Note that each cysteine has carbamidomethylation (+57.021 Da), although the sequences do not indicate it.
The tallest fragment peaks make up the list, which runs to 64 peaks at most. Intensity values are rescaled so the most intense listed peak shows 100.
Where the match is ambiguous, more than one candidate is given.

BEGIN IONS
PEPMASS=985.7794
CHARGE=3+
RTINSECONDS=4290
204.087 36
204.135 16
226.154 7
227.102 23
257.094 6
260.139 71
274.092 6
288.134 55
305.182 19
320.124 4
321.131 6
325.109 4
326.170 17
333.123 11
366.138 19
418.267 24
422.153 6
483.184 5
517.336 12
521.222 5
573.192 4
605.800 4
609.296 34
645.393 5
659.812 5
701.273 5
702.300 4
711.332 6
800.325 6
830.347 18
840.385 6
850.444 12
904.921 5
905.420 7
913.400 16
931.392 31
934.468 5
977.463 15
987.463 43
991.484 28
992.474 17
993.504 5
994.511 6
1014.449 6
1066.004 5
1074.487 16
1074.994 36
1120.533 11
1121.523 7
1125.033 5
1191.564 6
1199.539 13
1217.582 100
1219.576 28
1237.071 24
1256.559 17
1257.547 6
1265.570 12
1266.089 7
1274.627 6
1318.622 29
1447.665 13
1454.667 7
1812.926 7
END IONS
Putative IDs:
  TW(+31.99)YPEVPKCEWETPEGCEQVLTGK [fair, 80%]
  another sequence or form [speculative, 20%]
Peak labels: y(2) (204.135) | y(3) (305.182) | b(2) (320.124) | internal-PEV (326.170) | y(4) (418.267) | b(3) (483.184) | y(5) (517.336) | y(11)(2+) (609.296) | y(6) (645.393) | y(12)(2+) (659.812) | internal-PKCEWE (830.347) | y(8) (934.468) | y(9) (991.484) | y(18)(2+) (1074.487) | y(18)(2+) 13C (1074.994) | y(10) (1120.533) | y(11) (1217.582) | y(21)(2+) (1237.071) | y(12) (1318.622) | y(13) (1447.665)

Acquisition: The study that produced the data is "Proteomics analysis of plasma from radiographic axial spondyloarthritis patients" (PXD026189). Sample organism: Homo sapiens. Digestion was done with trypsin. MS instrument: Q Exactive HF.